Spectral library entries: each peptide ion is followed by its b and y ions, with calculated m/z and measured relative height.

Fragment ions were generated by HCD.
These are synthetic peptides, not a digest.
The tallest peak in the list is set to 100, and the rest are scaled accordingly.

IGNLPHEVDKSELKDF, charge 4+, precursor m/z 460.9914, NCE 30
166.086 33 y1
171.113 13 b2
281.113 19 y2
285.156 26 b3
369.687 4 y6++
409.208 20 y3
433.735 9 y7++
449.558 13 y11+++
481.909 37 y12+++
491.248 5 y8++
519.603 10 y13+++
522.292 17 y4
540.782 4 y9++
557.618 4 y14+++
576.625 48 y15+++
605.304 8 y10++
651.335 6 y5
660.333 2 b12++
673.833 33 y11++
722.359 100 y12++
738.367 13 y6
778.901 8 y13++
866.462 4 y7
981.489 4 y8
1080.557 4 y9
1209.600 8 y10

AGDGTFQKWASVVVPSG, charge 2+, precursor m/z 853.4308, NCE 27
163.071 2 y2
260.124 100 y3
359.193 10 y4
402.162 1 b5
531.754 2 b10++
575.270 7 b11++
624.804 9 b12++
674.338 8 b13++
677.289 3 b7
723.872 2 b14++
805.384 3 b8
991.463 4 b9
1062.500 6 b10
1149.532 3 b11
1248.601 9 b12
1347.669 11 b13
1446.738 26 b14

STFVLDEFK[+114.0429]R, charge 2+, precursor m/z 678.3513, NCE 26
175.119 13 y1
189.087 12 b2
336.155 54 b3
417.257 8 y2
435.224 51 b4
461.243 7 y6++
510.777 8 y7++
548.308 11 b5
564.325 18 y3
584.311 42 y8++
634.835 4 y9++
663.335 4 b6
693.368 23 y4
792.377 2 b7
808.395 79 y5
921.479 100 y6
1020.547 31 y7
1167.616 12 y8
1181.584 3 b9

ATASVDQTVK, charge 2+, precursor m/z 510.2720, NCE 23
147.113 6 y1
173.092 49 b2
244.129 2 b3
246.181 2 y2
331.161 8 b4
345.195 2 y6++
347.229 3 y3
388.711 2 y7++
424.230 24 y8++
430.230 2 b5
474.753 16 y9++
590.314 37 y5
689.383 30 y6
776.415 65 y7
847.452 100 y8
948.500 2 y9

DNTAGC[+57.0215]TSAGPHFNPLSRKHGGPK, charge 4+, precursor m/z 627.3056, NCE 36
147.113 54 y1
230.077 99 b2
244.166 26 y2
301.187 16 y3
331.125 34 b3
358.208 32 y4
492.272 12 y13+++
495.267 23 y5
524.623 9 y14+++
538.820 16 y10++
543.630 28 y15+++
567.310 37 y16+++
595.841 27 y11++
596.320 56 y17+++
630.003 68 y18+++
669.375 48 y12++
683.346 48 y19+++
702.353 100 y20+++
726.032 42 y21+++
737.905 29 y13++
759.715 9 y22+++
786.431 69 y14++
814.942 99 y15++
850.461 64 y16++
866.495 7 y8
893.977 90 y17++
944.500 92 y18++
1024.516 11 y19++
1053.026 21 y20++
1076.632 18 y10
1190.675 9 y11

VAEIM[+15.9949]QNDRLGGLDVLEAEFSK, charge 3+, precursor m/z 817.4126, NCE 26
147.113 4 y1
171.113 60 b2
234.145 10 y2
300.155 66 b3
381.213 14 y3
412.213 2 y7++
413.239 13 b4
461.748 1 y8++
510.256 8 y4
537.256 11 b9++
560.275 8 b5
581.293 19 y5
593.798 5 b10++
622.309 7 b11++
650.819 12 b12++
688.333 4 b6
689.367 2 y13++
707.361 6 b13++
710.336 33 y6
764.875 29 b14++
767.417 12 y14++
802.376 2 b7
814.409 10 b15++
823.420 45 y7
824.931 12 y15++
870.951 3 b16++
881.952 31 y16++
917.403 2 b8
922.488 20 y8
935.472 2 b17++
945.981 53 y17++
970.991 1 b18++
1019.499 100 y18++
1035.512 1 b19++
1037.515 32 y9
1073.504 4 b9
1076.041 54 y19++
1109.046 12 b20++
1140.562 53 y20++
1150.599 4 y10
1176.081 24 y21++
1186.589 2 b10
1207.620 7 y11
1243.610 2 b11
1264.642 12 y12
1300.631 3 b12
1377.726 3 y13
1528.742 2 b14
1533.827 1 y14
1627.811 1 b15

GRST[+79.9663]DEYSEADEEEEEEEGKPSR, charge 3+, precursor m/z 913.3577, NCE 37
175.119 13 y1
262.151 5 y2
359.204 100 y3
445.158 8 b7++
482.176 9 b4
487.299 12 y4
544.320 51 y5
553.195 6 b9++
595.270 9 y10++
597.203 20 b5
646.227 8 b11++
673.363 41 y6
726.245 29 b6
802.405 45 y7
889.309 30 b7
931.448 52 y8
976.341 9 b8
1060.491 45 y9
1105.383 26 b9
1176.421 14 b10
1189.533 39 y10
1291.447 15 b11
1318.576 26 y11
1420.490 7 b12
1562.645 6 y13

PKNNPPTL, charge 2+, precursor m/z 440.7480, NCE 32
132.102 49 y1
226.155 25 b2
233.150 36 y2
276.150 33 b5++
324.677 22 b6++
330.202 50 y3
340.198 14 b3
375.201 20 b7++
427.255 100 y4
454.241 46 b4
541.298 5 y5
551.294 71 b5
648.346 4 b6
749.394 23 b7
783.436 19 y7

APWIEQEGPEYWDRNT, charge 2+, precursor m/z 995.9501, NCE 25
169.097 26 b2
234.108 2 y2
355.176 100 b3
390.210 31 y3
468.261 50 b4
505.237 31 y4
597.303 43 b5
691.316 38 y5
725.362 25 b6
762.323 2 y12++
818.866 4 y13++
854.404 69 b7
879.400 8 b14++
911.426 19 b8
911.905 17 y14++
936.421 19 b15++
960.432 33 y15++
983.422 2 y7
1080.474 40 y8
1137.496 94 y9
1266.539 34 y10
1300.584 8 b11
1394.597 34 y11
1486.664 3 b12
1523.640 47 y12
1601.691 4 b13
1636.724 20 y13
1822.803 11 y14